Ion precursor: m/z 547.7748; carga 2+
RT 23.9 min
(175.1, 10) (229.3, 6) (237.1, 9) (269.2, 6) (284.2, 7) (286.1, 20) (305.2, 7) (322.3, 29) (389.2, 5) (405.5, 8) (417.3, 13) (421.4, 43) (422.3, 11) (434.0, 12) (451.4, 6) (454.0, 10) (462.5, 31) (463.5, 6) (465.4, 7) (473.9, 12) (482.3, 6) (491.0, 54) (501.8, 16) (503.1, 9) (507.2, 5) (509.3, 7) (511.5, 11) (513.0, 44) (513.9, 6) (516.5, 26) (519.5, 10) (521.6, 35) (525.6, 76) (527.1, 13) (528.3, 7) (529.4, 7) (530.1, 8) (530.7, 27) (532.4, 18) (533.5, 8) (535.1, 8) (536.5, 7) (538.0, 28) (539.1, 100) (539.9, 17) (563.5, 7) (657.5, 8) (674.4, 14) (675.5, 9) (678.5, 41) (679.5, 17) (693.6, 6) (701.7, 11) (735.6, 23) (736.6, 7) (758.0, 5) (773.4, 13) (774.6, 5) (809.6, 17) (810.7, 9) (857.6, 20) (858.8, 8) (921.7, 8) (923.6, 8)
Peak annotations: 175.1 y1 +R, 322.3 y2 +F, 421.4 y3 +V, 678.5 y5 +KE, 809.6 y6 +M, 405.5 y6 2+, 923.6 y7 +N, 462.5 y7 2+, 491.0 y8 2+ +G, 286.1 b3 +(cam)-GGN, 417.3 b4 +M, 674.4 b6 +KE, 773.4 b7 +V, 305.2 y2-NH3, 532.4 y4-H2O, 269.2 b3-NH3, 657.5 b6-NH3, 389.2 a4, 539.1 p-H2O 2+, 422.3 y3 isotope, 533.5 y4-H2O isotope, 679.5 y5 isotope, 774.6 b7 isotope, 810.7 y6 isotope
Best candidate: (cam)-GGNMKEVFR [75%] / none of these [25%]
Neutral mass: 1093.535 Da

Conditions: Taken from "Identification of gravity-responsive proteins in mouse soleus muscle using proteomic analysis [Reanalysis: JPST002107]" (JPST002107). Species sampled: Mus musculus. Proteomic study of mouse soleus muscle under altered gravity (spaceflight, hypergravity and hindlimb unloading) to find gravity-responsive proteins linked to muscle and bone loss. Muscles from male C57BL/6J mice were analysed against matched controls, and soluble and insoluble protein fractions appear to have been measured separately. Digestion: trypsin. Data were collected with CID fragmentation on LTQ Orbitrap Elite. Fragment m/z values are accurate only to about 0.5.